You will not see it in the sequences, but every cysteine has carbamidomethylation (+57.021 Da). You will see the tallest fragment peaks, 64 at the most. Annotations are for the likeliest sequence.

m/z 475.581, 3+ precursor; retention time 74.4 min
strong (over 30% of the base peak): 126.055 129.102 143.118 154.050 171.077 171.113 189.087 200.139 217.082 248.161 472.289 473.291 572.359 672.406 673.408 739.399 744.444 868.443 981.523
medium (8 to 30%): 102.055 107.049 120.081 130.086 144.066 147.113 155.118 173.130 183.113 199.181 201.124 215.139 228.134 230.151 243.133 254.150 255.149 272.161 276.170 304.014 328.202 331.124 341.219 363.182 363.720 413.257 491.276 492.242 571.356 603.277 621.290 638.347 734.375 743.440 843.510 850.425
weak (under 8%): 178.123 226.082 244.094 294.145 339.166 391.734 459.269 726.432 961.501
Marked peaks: 147.11 (y1 +K); 248.16 (y2 +T); 363.18 (y3 +D); 491.28 (y4 +K); 638.35 (y5 +F); 739.40 (y6 +T); 868.44 (y7 +E); 981.52 (y8 +L); 217.08 (b2 +SE); 331.12 (b3 +N); 129.10 (y1-H2O); 130.09 (y1-NH3); 230.15 (y2-H2O); 850.43 (y7-H2O); 189.09 (a2); 341.22 (NLL internal); 492.24 (TFKD internal); 102.06 (E immonium); 120.08 (F immonium)
First choice: SENLLETFKDTK (very high)
Mods: none
Elemental formula: C62H101N15O23
Intensity explained: 37%
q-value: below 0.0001
Protein match: Thiazole synthase (thiG, A0AAI8QGZ0)
Neutral mass: 1423.721 Da

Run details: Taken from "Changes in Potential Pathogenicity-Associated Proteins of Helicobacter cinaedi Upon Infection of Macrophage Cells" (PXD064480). Source organism: Helicobacter cinaedi CCUG 18818 = ATCC BAA-847. Recorded for this sample: strain: ATCC BAA-847. Cleavage enzyme: trypsin. Instrument | Q Exactive HF.